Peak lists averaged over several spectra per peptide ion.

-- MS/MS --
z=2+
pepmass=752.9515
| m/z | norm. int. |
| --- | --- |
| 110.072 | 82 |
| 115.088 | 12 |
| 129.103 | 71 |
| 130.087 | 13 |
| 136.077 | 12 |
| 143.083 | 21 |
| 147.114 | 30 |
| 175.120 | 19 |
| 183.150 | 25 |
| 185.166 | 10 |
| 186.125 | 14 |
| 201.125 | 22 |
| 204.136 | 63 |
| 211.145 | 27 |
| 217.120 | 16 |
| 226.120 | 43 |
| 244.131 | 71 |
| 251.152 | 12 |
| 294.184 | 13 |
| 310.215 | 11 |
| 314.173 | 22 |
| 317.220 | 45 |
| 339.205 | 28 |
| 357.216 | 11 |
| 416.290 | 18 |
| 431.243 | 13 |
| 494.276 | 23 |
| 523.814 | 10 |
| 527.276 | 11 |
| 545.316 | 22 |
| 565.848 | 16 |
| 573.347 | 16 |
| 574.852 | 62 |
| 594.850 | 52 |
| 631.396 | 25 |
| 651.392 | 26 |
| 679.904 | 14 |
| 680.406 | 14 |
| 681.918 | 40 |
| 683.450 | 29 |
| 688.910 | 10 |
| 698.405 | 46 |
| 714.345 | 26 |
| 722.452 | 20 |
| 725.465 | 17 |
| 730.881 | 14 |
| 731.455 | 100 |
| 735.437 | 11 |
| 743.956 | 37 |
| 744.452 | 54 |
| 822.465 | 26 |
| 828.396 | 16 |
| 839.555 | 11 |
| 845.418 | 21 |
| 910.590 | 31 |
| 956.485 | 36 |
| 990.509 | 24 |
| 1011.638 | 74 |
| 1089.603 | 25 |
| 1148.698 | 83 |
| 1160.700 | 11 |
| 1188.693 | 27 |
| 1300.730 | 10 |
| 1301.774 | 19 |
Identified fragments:
y11+: 1148.70
imm(H): 110.07
y10+: 1011.64
b2+: 244.13
y1-H2O+: 129.10
y2+: 204.14
y11++: 574.85
p-H2O++ M+1: 744.45
b11++: 594.85
y3+: 317.22
b2-H2O+: 226.12
y13++: 681.92
p-H2O++: 743.96
y9+: 910.59
y1+: 147.11
y7+: 683.45
b3-H2O+: 339.21
b11+: 1188.69
b12++: 651.39
b7+: 822.47
y12++: 631.40
b4+: 494.28
b10++: 545.32
b1+: 143.08
b12+: 1301.77
y4+: 416.29
y11-H2O++: 565.85
b13++ M+1: 680.41
y2-H2O+: 186.13
b13++: 679.90
y1-NH3+: 130.09
a1+: 115.09
internal IH: 251.15
b3+: 357.22
y8+: 839.56
a11+: 1160.70
Call: [Carbamyl]-VTIHTARPGIVIGK
Probability correct: 0.99
Modifications: carbamylation on the N-terminus; Calculated mass: 1503.8885 Da; Explained intensity: 67%; Cleavages seen: 11 of 13; Protein match: Small ribosomal subunit protein uS3 (rpsC, P0A7V3); Residues: 66-79; Order not shown by the fragments: P8-I10

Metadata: The sample derives from Escherichia coli. Which fragmentation method? HCD.